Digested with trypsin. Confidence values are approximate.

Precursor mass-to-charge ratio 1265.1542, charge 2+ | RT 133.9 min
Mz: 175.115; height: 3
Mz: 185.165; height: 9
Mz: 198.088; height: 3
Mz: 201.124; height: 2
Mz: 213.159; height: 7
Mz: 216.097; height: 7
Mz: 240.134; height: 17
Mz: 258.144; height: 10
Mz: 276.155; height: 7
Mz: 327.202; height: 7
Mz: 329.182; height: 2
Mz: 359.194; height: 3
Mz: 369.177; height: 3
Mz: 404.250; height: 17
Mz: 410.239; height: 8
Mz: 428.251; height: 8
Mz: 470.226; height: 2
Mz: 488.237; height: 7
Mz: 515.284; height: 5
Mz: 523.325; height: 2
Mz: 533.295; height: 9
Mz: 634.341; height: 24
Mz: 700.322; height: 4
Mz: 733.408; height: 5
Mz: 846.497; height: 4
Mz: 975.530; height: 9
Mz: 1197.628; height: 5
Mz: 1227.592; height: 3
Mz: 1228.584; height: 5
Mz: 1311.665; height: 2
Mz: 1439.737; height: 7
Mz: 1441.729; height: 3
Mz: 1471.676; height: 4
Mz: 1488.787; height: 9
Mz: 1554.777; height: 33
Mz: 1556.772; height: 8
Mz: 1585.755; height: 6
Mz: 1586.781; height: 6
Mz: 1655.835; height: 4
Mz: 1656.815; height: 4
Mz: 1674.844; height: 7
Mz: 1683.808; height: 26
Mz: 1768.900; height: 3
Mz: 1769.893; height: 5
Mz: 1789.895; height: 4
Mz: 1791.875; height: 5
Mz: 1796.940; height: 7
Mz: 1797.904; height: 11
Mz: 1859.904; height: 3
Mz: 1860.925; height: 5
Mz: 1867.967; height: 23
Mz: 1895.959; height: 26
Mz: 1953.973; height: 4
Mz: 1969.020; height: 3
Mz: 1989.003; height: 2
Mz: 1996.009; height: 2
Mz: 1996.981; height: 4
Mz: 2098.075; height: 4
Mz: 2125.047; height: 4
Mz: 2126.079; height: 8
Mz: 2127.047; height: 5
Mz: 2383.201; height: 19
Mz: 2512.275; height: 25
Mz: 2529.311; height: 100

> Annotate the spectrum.
276.155 = y2 +EK, 404.250 = y3 +K, 533.295 = y4 +E, 634.341 = y5 +T, 733.408 = y6 +V, 846.497 = y7 +L, 975.530 = y8 +E, 1488.787 = y12, 1674.844 = y14 +AD, 1789.895 = y15 +D, 1860.925 = y16 +A, 1989.003 = y17 +Q, 213.159 = b2 +LV, 327.202 = b3 +N, 428.251 = b4 +T, 1197.628 = b11, 1439.737 = b13 +LE, 1554.777 = b14 +D, 1683.808 = b15 +E, 1895.959 = b17 +LV, 1996.981 = b18 +T, 2126.079 = b19 +E, 2383.201 = b21 +KE, 258.144 = y2-18, 515.284 = y4-18, 1586.781 = y13-17, 1656.815 = y14-18, 410.239 = b4-18, 523.325 = b5-18, 185.165 = a2, 1867.967 = a17, 1969.020 = a18, 2098.075 = a19, 2529.311 = precursor, 198.088 = internal NT-18, 201.124 = internal VT, 216.097 = internal NT, 329.182 = internal NTL, 359.194 = internal TEK, 488.237 = internal TEKE

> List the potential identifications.
LVNTLQADADRLEDELVTEKEK
Estimated probability: 99%
Other possibilities: none in contention

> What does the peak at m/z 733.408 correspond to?
Identity of m/z 733.408: y6 - the last 6 residues (VTEKEK), charge 1+.